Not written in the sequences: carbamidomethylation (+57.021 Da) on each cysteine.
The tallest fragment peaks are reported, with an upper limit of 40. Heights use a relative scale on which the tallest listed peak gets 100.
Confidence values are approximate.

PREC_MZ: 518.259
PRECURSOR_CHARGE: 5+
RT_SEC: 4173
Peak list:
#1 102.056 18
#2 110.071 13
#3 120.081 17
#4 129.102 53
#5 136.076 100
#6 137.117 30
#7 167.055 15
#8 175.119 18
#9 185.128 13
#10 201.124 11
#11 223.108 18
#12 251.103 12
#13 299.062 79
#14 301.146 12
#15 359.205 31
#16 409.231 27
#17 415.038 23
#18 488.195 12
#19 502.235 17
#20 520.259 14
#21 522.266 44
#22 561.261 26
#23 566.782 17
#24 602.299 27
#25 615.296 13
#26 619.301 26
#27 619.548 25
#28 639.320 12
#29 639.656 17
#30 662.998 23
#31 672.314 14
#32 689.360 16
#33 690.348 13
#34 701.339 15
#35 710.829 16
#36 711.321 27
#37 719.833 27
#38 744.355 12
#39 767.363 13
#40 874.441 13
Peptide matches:
* LDKEN(+0.98)ALDRAEQAEADKKAAEDR 75%
* LDKENALDRAEQ(+0.98)AEADKKAAEDR 10%
Neutral mass: 2586.259 Da
Annotation, assuming the first: {"immonium E": 102.056, "y1": 175.119, "a2": 201.124, "b5++": 301.146, "y7++": 409.231, "internal DKEN(+0.98)": 488.195, "b9-NH3++": 520.259, "y5": 561.261, "y10++": 566.782, "y11++": 602.299, "y17+++": 639.320, "y17+++ isotope": 639.656, "y18+++": 662.998, "b6": 672.314, "y6": 689.360, "y19+++": 701.339, "y20+++": 744.355}

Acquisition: The specimen is from Homo sapiens. Sample conditions: material: prostate tissue, FFPE radical prostatectomy; extract: whole cell protein extract, FASP digest; method: super-SILAC spike-in, SAX fractionation, Q Exactive. Proteins were cut into peptides with trypsin. The peptide ions were fragmented by HCD.